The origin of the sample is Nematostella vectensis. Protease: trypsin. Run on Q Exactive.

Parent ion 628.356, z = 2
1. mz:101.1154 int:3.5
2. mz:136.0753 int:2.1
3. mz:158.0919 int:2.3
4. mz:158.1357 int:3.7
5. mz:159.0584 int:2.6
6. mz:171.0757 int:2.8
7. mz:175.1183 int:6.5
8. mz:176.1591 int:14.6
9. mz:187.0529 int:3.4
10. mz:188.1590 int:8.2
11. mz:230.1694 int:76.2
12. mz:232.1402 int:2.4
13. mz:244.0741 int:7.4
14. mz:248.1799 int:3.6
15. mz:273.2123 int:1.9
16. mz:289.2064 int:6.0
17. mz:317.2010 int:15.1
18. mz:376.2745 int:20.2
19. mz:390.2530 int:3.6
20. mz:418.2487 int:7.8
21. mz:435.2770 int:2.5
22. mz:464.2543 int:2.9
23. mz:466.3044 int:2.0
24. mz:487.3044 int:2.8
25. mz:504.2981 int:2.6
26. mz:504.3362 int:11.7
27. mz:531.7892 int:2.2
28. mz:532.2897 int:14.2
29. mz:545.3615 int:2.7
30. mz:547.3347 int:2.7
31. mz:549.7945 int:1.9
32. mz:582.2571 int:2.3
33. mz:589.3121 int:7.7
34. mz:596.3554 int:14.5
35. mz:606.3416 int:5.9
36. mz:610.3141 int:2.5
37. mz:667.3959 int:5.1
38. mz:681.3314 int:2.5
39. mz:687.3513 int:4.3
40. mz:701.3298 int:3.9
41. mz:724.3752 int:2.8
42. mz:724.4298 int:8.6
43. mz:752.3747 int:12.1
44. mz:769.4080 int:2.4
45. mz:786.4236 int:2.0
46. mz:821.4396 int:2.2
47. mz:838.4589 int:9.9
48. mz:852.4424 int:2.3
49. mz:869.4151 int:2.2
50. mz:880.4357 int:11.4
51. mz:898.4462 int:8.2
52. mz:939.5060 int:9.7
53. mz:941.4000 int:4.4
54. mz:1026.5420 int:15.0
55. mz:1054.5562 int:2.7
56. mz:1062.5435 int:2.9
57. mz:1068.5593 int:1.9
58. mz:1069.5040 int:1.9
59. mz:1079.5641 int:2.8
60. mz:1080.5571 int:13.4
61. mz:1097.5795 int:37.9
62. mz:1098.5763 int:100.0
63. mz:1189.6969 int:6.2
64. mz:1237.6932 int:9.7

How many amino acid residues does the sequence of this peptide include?
7 residues long.

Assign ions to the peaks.
y1 at 376.2745; y2 at 504.3362; y3 at 667.3959; y5 at 838.4589; y6 at 939.5060; b1 at 317.2010; b2 at 418.2487; b3 at 532.2897; b4 at 589.3121; b5 at 752.3747; b6 at 880.4357; y2-NH3 at 487.3044; y5-NH3 at 821.4396; a1 at 289.2064; a2 at 390.2530; a3 at 504.2981; a5 at 724.3752; a6 at 852.4424; imm. Y at 136.0753; tag ion at 230.1694

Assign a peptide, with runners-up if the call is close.
1. (tmt)-STNGYQK(tmt) (firm)

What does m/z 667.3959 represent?
m/z 667.3959 is due to y3, that is, the last 3 residues (YQK), charge 1+.